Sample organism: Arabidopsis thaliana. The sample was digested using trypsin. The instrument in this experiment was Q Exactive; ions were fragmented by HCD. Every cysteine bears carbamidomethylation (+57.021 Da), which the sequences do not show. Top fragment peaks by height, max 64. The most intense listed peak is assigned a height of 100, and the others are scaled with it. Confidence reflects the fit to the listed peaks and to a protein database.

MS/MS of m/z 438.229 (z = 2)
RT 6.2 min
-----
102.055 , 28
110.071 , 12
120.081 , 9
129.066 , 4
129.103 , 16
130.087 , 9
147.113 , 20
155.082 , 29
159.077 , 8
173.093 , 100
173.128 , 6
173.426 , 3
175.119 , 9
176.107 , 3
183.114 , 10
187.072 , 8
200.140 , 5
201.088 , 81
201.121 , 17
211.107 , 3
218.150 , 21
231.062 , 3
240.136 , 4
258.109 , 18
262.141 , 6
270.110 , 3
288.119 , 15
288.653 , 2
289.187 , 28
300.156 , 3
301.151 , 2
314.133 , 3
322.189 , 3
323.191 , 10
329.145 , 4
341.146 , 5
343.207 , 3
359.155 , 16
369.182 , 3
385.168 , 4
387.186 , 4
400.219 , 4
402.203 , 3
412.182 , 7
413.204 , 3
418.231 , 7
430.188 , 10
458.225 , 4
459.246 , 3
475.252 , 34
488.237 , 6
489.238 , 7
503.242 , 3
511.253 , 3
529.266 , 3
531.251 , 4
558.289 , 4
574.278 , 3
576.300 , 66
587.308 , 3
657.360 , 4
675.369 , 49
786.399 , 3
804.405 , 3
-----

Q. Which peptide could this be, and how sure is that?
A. AEVTGEAAK (0.99)

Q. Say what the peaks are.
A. 102.055 (imm E), 129.103 (y1-H2O), 130.087 (y1-NH3), 147.113 (y1), 159.077 (TG internal), 173.093 (a2), 187.072 (GE internal), 200.140 (y2-H2O), 201.088 (b2), 201.121 (y2-NH3), 218.150 (y2), 258.109 (GEA internal), 270.110 (TGE-H2O internal), 288.119 (TGE internal), 288.653 (y6++), 289.187 (y3), 300.156 (b3), 329.145 (GEAA internal), 359.155 (TGEA internal), 387.186 (EVTG internal), 400.219 (y4-H2O), 418.231 (y4), 458.225 (b5), 475.252 (y5), 558.289 (y6-H2O), 576.300 (y6), 657.360 (y7-H2O), 675.369 (y7), 786.399 (y8-H2O), 804.405 (y8)